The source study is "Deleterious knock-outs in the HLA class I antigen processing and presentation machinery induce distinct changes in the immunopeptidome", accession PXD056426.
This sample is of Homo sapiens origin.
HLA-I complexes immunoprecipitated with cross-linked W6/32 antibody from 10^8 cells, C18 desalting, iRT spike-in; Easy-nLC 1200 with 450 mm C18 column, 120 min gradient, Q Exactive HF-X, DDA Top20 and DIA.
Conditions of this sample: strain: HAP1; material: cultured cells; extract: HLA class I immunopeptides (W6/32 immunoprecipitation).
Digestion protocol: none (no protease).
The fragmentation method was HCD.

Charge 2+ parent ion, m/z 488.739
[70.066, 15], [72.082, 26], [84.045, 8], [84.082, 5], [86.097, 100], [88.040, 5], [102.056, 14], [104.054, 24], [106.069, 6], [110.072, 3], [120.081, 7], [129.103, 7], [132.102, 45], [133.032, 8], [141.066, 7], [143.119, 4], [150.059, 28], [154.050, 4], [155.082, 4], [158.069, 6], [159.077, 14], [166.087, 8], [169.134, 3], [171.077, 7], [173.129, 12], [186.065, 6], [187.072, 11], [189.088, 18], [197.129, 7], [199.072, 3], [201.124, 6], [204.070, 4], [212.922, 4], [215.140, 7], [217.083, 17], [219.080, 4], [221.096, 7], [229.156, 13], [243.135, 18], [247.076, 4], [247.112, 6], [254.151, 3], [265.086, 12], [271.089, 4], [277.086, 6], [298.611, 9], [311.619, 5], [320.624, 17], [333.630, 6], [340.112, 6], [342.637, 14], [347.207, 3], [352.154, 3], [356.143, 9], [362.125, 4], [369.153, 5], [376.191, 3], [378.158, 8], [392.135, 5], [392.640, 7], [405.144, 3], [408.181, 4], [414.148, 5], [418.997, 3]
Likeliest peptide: SEGPVVM[Oxidation]EL
Estimated probability: 0.75
Alternatives: none
Peaks accounted for: y1 (132.10), y3 (408.18), b2 (217.08), y2-18 (243.14), b2-18 (199.07), a2 (189.09), internal-GP (155.08), internal-EG-28 (159.08), internal-PV-28 (169.13), internal-EG (187.07), internal-PV (197.13), internal-VM[Oxidation] (247.11), internal-GPV (254.15), internal-M[Oxidation]E (277.09), imm(P) (70.07), imm(V) (72.08), imm(E-18) (84.05), imm(L/I) (86.10), imm(E) (102.06), imm(M) (104.05)